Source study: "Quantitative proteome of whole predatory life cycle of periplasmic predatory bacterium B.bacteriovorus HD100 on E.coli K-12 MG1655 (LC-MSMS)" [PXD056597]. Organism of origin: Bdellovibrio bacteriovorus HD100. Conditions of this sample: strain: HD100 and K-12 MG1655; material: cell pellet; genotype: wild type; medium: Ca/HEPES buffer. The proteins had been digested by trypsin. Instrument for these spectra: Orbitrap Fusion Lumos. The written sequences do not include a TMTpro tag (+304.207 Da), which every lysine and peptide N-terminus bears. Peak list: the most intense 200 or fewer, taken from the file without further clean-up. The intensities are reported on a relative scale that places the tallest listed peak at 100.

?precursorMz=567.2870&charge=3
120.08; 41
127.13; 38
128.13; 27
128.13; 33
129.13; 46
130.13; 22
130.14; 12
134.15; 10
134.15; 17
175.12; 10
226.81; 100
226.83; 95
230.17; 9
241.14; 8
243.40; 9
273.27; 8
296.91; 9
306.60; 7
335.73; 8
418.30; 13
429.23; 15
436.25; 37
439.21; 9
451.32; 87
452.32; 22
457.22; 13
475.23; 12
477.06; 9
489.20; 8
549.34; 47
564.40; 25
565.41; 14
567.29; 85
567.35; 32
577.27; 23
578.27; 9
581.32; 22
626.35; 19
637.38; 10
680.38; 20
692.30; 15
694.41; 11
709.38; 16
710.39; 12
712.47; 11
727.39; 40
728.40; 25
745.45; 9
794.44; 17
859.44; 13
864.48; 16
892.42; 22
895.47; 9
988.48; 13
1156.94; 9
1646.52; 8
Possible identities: {"MIMQSIDWSER": "secure"}
PTMs: only the fixed ones
Molecular formula: C67[13C]7H119N17[15N]2O22S2
Explained intensity: 37%
Source protein: RDD domain-containing protein (Bd1821, Q6MM26)
Protein positions: 170-180
Order taken from the database: W8-E10
Fragment matches: 175.12 y1 | 577.27 y4 | 692.30 y5 | 892.42 y7 | 436.25 b1 | 549.34 b2 | 680.38 b3 | 895.47 b5 | 567.29 p³⁺ | 127.13 reporter ion | 128.13 reporter ion | 128.13 reporter ion | 129.13 reporter ion | 130.13 reporter ion | 130.14 reporter ion | 134.15 reporter ion | 134.15 reporter ion | 578.27 y4 isotope